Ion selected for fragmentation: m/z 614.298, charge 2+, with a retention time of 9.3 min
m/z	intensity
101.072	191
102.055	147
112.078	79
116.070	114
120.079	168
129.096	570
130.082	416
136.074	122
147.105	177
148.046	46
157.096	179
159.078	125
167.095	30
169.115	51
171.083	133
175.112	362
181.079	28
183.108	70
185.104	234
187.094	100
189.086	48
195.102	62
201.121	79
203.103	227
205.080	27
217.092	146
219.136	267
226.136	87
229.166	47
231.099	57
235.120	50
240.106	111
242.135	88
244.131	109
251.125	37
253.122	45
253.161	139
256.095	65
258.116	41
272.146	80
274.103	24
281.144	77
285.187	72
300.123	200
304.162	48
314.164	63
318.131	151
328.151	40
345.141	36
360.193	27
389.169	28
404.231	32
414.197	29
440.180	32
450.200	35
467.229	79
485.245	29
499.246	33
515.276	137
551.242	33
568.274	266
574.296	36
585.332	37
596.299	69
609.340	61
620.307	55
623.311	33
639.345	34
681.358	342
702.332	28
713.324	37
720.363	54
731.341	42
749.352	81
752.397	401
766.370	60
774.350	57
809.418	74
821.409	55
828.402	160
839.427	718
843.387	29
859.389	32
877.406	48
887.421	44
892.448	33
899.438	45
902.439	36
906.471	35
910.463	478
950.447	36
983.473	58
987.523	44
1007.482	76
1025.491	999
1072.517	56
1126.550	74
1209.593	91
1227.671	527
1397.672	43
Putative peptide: TTDASALTYER
ID confidence: secure
Elemental formula: C51H82N14O21 | Monoisotopic mass: 1226.5779 Da | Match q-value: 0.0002 | Neutral mass: 1226.581 Da | Stretches of unproven order: E10-R11
Peak annotations:
- E immonium, 102.06
- Y immonium, 136.07
- b2, 203.10
- internal DAS-H2O, 256.10
- internal DAS, 274.10
- b3-H2O, 300.12
- y2, 304.16
- b3, 318.13
- internal DASA, 345.14
- b4, 389.17
- y3-NH3, 450.20
- y3, 467.23
- y4-NH3, 551.24
- y4, 568.27
- y5, 681.36
- y6, 752.40
- y7, 839.43
- y8-H2O, 892.45
- y8, 910.46
- y9-H2O, 1007.48
- y9, 1025.49
- y10, 1126.55

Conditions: Cleaved with trypsin.